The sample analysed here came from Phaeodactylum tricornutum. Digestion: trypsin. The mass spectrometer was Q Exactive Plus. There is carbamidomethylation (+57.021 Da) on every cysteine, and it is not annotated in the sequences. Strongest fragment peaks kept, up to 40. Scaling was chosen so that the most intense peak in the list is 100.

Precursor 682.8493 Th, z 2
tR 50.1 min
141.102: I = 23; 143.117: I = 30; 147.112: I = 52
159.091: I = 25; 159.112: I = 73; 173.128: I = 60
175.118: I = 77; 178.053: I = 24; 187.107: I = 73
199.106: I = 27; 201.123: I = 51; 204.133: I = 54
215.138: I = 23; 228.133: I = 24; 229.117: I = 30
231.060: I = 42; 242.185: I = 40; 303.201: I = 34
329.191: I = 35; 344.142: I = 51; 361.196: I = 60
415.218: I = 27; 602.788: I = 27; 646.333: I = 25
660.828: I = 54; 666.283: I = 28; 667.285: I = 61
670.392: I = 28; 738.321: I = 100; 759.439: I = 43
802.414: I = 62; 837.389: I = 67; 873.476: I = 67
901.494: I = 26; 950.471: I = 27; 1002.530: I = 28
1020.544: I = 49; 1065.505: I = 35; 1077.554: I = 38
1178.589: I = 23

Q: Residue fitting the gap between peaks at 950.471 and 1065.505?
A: The observed gap, 115.034, agrees with the residue mass of aspartate (D), 115.027.

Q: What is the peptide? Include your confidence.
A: SVLDLVASSDSGSK, probability 99%

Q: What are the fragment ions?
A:
147.112,y(1)
159.112,a(2)
187.107,b(2)
415.218,b(4)
667.285,y(7)
738.321,y(8)
837.389,y(9)
950.471,y(10)
1065.505,y(11)
1178.589,y(12)

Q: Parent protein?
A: Rubisco LSMT substrate-binding domain-containing protein (PHATRDRAFT_37749, B7G3N0), residues 153 to 166.

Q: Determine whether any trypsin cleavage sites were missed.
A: None were missed.

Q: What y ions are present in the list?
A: y1, y7, y8, y9, y10, y11 and y12.

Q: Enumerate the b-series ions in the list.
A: b2 and b4.